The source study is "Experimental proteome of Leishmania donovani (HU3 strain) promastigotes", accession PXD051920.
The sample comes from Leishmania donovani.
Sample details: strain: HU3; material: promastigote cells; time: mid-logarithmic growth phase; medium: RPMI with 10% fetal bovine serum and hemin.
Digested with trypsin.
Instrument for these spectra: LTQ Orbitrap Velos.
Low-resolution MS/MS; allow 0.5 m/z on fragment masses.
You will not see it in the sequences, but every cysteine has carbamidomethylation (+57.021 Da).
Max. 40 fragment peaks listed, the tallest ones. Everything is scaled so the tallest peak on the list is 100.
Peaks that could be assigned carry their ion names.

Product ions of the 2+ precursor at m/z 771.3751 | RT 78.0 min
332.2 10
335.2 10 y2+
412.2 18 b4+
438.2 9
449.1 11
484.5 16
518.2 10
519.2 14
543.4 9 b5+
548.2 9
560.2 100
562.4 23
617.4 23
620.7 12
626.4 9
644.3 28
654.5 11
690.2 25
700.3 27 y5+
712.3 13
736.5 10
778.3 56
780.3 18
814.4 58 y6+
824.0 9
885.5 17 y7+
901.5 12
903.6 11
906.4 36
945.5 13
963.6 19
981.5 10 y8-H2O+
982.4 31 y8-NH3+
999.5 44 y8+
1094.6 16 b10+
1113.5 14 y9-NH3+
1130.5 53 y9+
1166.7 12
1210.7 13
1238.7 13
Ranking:
- LGQLMNANHDLCR (prob. 99%)
PTMs: only the fixed ones; Error: +7.6 ppm; Share of listed intensity explained: 36%; Backbone bonds with an ion: 7 of 12; Observed mass: 1540.736 Da; Stretches of unproven order: L1-L4, H9-D10, C12-R13